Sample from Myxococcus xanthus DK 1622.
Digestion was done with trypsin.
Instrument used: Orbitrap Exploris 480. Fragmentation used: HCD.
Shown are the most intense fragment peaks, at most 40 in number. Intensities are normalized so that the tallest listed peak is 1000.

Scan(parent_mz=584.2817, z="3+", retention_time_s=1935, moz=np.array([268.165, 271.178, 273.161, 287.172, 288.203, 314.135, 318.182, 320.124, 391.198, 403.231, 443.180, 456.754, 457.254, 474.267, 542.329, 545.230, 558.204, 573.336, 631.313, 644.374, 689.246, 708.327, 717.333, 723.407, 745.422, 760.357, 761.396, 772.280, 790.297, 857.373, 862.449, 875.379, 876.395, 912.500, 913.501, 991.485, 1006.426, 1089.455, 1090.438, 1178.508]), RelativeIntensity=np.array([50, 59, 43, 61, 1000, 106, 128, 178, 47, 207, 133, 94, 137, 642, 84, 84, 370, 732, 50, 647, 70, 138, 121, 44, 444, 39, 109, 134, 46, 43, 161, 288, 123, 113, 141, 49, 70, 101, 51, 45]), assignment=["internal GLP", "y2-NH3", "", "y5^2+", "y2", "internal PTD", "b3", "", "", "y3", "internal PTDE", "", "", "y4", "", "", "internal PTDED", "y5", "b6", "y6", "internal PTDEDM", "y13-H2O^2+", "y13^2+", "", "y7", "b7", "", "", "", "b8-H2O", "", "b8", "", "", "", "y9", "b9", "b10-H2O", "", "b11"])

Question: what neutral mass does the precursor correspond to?
Neutral mass: 1749.823 Da; formula: (m/z − 1.00728) × 3.

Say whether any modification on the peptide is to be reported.
None.

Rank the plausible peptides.
FGLPTDEDMTAVADLR
Certainty: confident

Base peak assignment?
m/z 288.203 represents y2, namely the last 2 residues (LR), charge 1+.